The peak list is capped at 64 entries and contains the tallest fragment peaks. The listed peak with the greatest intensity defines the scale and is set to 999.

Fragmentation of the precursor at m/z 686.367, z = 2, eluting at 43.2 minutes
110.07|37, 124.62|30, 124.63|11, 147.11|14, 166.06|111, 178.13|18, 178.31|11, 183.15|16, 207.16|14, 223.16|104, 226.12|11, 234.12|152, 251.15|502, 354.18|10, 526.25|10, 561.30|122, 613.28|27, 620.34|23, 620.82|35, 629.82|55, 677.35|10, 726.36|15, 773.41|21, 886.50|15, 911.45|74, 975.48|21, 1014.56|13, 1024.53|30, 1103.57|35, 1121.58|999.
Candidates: {"LHPLGQLSSYEK": "99%"}
Modifications: none
Molecular formula: C62H98N16O19
Bond coverage: 8 of 11
Measured neutral mass: 1370.719 Da
Order not shown by the fragments: G5-Q6, S9-E11
Assigned peaks: 147.11 y1; 526.25 y4; 613.28 y5; 726.36 y6; 911.45 y8; 1024.53 y9; 1121.58 y10; 561.30 y10 2+; 629.82 y11 2+; 251.15 b2; 1103.57 y10-H2O; 620.82 y11-H2O 2+; 223.16 a2; 110.07 imm(H)

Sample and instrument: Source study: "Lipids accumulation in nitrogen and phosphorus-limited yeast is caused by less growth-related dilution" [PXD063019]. Species in the dataset: Yarrowia lipolytica and Rhodotorula toruloides. Experimental condition: strain: IFO0880; material: cells; method: label-free data-dependent acquisition, Orbitrap Fusion Lumos. Peptides were produced with trypsin as the protease. The fragmentation method was HCD.